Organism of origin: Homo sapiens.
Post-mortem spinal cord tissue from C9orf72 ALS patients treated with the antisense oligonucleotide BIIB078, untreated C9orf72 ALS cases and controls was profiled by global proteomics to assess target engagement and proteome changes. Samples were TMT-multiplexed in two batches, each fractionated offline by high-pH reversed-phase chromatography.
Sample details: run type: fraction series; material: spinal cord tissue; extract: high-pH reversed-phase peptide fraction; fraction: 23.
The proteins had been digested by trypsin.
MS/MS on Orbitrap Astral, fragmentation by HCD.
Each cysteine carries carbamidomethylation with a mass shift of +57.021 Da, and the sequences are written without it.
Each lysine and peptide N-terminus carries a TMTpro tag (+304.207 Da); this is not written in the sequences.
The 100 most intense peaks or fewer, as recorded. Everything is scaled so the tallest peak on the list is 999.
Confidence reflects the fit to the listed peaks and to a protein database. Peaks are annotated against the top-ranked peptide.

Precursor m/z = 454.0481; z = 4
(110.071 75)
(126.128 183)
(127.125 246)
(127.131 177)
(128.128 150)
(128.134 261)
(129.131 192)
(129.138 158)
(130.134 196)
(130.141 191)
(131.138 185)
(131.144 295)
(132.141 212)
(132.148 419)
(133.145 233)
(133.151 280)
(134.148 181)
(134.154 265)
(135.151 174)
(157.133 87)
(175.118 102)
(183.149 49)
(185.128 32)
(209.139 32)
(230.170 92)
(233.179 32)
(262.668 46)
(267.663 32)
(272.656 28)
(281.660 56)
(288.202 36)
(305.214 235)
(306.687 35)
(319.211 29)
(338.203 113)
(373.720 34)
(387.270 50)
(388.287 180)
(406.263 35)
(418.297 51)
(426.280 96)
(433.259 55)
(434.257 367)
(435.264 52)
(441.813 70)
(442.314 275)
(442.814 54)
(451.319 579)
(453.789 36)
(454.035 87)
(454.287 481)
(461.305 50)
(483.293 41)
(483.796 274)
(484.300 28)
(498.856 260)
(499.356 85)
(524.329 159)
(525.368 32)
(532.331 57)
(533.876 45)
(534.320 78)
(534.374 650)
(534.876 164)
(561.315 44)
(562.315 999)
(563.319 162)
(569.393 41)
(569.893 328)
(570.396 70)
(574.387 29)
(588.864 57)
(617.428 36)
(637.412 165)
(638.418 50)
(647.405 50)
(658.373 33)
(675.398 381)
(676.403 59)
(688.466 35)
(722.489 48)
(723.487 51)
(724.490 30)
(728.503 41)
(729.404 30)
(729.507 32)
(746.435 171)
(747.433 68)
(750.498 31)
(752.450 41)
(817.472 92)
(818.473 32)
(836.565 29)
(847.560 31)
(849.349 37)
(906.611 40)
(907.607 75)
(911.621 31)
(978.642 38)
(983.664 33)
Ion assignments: y1 451.319 | y2^2+ 442.314 | y3^2+ 498.856 | y4^2+ 534.374 | y5^2+ 569.893 | b1 434.257 | b2 562.315 | b3 675.398 | b4 746.435 | b5 817.472 | b3-NH3 658.373 | b4-NH3 729.404 | a1 406.263 | a2 534.320 | a3 647.405 | internal LA-CO 157.133 | internal LA 185.128 | internal ALK 617.428 | internal AALK 688.466 | intact tag 305.214 | tag reporter 126.128 | tag reporter 127.125 | tag reporter 127.131 | tag reporter 128.128 | tag reporter 128.134 | tag reporter 129.131 | tag reporter 129.138 | tag reporter 130.134 | tag reporter 130.141 | tag reporter 131.138 | tag reporter 131.144 | tag reporter 132.141 | tag reporter 132.148 | tag reporter 133.145 | tag reporter 133.151 | tag reporter 134.148 | tag reporter 134.154 | tag reporter 135.151 | b1 13C 435.264 | y2^2+ 13C 442.814 | y3^2+ 13C 499.356 | y4^2+ 13C 534.876 | b2 13C 563.319 | y5^2+ 13C 570.396 | b3 13C 676.403 | b4 13C 747.433 | b5 13C 818.473
Potential peptides:
* EQLAALKK	very strong
Chemical formula: C64[13C]21H148N14[15N]6O21 | Monoisotopic mass: 1812.1655 Da | Share of listed intensity explained: 73% | Bond coverage: 7 of 7 | From protein: ATPase inhibitor, mitochondrial (ATP5IF1, Q9UII2) | Protein positions: 65-72 | Precursor neutral mass: 1812.163 Da | Stretches of unproven order: none